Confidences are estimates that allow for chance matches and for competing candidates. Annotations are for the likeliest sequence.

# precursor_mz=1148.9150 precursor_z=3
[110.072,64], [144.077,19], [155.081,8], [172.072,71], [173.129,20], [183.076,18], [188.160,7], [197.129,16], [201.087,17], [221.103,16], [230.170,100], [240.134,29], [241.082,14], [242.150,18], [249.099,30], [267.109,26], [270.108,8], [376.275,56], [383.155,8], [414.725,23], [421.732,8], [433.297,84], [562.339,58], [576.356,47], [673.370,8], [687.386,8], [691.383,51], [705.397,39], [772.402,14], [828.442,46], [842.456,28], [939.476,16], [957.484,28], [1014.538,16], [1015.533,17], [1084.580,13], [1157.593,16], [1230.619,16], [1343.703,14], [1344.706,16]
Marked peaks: 110.072 (H immonium) | 183.076 (int. EA-H2O) | 201.087 (int. EA) | 230.170 (tag ion) | 242.150 (int. LQ) | 249.099 (int. EH-H2O) | 267.109 (int. EH) | 376.275 (y1) | 414.725 (y5++) | 433.297 (y2) | 562.339 (y3) | 673.370 (y4-H2O) | 691.383 (y4) | 828.442 (y5) | 939.476 (y6-H2O) | 957.484 (y6) | 1157.593 (y8)
First choice: [+229.1629]-EQEK[+229.1629]C[+57.0215]ELQAALEEAEASLEHEEGK[+229.1629]
Assignment confidence: 45%
Not ruled out: [+229.1629]-EQEK[+229.1629]C[+57.0215]EIQAALEEAEASLEHEEGK[+229.1629] (prob. 45%)
I/L variants: identical fragment masses.

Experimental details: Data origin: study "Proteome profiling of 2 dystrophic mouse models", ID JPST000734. The sample was sourced from Mus musculus. The sample: strain: C57BL/6 background; material: tibialis anterior muscle; health: mixed: healthy and Duchenne muscular dystrophy models; time: 16 weeks of age; multiplexed genotypes: wild type, mdx, mdx52 (3 mice each); fraction: IEF fraction 16. Peptides were generated by digestion with trypsin. Fragmentation: HCD; instrument: Q Exactive.